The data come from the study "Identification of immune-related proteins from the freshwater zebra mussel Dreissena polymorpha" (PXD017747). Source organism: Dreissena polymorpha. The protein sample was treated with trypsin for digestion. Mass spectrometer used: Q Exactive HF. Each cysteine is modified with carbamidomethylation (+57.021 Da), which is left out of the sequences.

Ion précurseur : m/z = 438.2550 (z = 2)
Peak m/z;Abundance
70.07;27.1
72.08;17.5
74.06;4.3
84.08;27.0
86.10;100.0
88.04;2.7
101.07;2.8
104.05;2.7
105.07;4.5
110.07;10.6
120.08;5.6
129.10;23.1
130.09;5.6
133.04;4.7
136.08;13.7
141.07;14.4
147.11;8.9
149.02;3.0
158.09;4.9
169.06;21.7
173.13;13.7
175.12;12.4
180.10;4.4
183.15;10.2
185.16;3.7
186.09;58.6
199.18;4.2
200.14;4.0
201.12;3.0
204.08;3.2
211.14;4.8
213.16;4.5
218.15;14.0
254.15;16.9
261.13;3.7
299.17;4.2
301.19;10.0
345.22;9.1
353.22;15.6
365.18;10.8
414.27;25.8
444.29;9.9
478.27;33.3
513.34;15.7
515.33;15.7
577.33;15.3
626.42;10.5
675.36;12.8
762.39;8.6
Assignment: ANLVLM[Oxidation]AK (prob. 99%)
Modifications: oxidation on M6
Elemental formula: C38H70N10O11S
Precursor error: +0.9 ppm
Matched intensity: 65%
From protein: 14-3-3 domain-containing protein (DPMN_086258, A0A9D3YH81)
Residues: 5-12
Protein's organism: Dreissena polymorpha
Precursor neutral mass: 874.495 Da
Order not shown by the fragments: A1-N2
Explained peaks: 72.08 (V immonium) | 84.08 (K-NH3 immonium) | 86.10 (L/I immonium) | 104.05 (M immonium) | 129.10 (y_1-H2O) | 130.09 (y_1-NH3) | 147.11 (y_1) | 158.09 (a_2) | 169.06 (b_2-NH3) | 185.16 (LV-CO internal) | 186.09 (b_2) | 200.14 (y_2-H2O) | 201.12 (y_2-NH3) | 213.16 (LV internal) | 218.15 (y_2) | 261.13 (LM[Oxidation] internal) | 299.17 (b_3) | 301.19 (y_3-CH4SO) | 365.18 (y_3) | 414.27 (y_4-CH4SO) | 478.27 (y_4) | 513.34 (y_5-CH4SO) | 577.33 (y_5) | 626.42 (y_6-CH4SO)
Looks chimeric with: LSCAVIGR [z=2] - 175.12 (y_1) | 345.22 (y_3) | 444.29 (y_4) | 515.33 (y_5) | 675.36 (y_6) | 762.39 (y_7)